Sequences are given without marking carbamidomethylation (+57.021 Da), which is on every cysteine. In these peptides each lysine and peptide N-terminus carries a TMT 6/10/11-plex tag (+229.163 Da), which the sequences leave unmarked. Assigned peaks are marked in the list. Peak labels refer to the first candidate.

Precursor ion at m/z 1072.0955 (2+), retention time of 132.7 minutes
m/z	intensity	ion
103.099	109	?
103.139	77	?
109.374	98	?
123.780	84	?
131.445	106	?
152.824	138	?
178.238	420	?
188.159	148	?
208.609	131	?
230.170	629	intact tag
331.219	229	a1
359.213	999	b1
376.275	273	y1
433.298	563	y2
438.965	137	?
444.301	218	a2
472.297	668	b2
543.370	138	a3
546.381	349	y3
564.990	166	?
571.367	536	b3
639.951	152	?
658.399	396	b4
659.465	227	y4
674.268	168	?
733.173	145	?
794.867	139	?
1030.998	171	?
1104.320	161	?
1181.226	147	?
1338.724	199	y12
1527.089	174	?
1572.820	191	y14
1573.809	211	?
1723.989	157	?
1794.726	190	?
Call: EIVSFGSGYGGNSLLGK (99%)
Modifications: only the fixed ones | Precursor error: +1.8 ppm | Share of listed intensity explained: 62% | Bond coverage: 9 of 16 | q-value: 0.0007 | Source protein: phosphoenolpyruvate carboxykinase (GTP) (PCK2, A0ABI7ZXR9) | Protein positions: 245-261 | Taxon: Felis catus

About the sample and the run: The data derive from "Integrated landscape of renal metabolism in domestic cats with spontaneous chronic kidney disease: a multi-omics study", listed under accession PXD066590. The origin of the sample is Felis catus. The sample: material: kidney medulla. The peptides result from digestion with trypsin. The instrument was Orbitrap Fusion Lumos.